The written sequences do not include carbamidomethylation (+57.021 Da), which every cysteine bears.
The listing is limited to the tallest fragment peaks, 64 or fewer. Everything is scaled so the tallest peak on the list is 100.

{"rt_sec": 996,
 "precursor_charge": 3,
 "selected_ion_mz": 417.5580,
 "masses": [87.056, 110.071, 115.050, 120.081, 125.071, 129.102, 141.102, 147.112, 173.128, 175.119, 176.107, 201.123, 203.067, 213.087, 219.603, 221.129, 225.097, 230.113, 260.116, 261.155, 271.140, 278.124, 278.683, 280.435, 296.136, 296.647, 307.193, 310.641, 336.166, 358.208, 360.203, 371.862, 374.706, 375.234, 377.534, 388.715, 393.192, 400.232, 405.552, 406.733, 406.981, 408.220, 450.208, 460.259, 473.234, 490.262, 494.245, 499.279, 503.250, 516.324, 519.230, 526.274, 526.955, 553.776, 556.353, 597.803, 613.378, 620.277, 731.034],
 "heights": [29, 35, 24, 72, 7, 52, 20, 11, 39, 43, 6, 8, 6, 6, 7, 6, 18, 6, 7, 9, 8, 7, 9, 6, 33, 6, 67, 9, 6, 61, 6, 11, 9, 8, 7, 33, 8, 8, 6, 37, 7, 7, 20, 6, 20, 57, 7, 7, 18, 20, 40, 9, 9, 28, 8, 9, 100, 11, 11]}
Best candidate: HSAPGSTPVK[+114.0429]R, confident, 99%
PTMs: a diglycine remnant of ubiquitin on K10; Theoretical neutral mass: 1249.6527 Da; Cleavages seen: 7 of 10; Taxon: Mus musculus; Residues whose order the peaks leave open: H1-S2, S6-T7, V9-K10
Peak identities: 110.07 (H immonium), 175.12 (y1), 225.10 (b2), 260.12 (b6-H2O²⁺), 278.12 (b3-H2O), 296.14 (b3), 307.19 (y4²⁺), 310.64 (b7-H2O²⁺), 393.19 (b4), 400.23 (y2-NH3), 450.21 (b5), 516.32 (y3), 519.23 (b6-H2O), 613.38 (y4), 620.28 (b7-H2O)

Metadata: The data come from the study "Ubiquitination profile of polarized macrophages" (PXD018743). The sample material stems from Mus musculus. Recorded for this sample: material: macrophages; treatment: vehicle (PBS); extract: K-ε-GG ubiquitin remnant peptide enrichment. The proteins had been digested by trypsin. Setup: Q Exactive, HCD.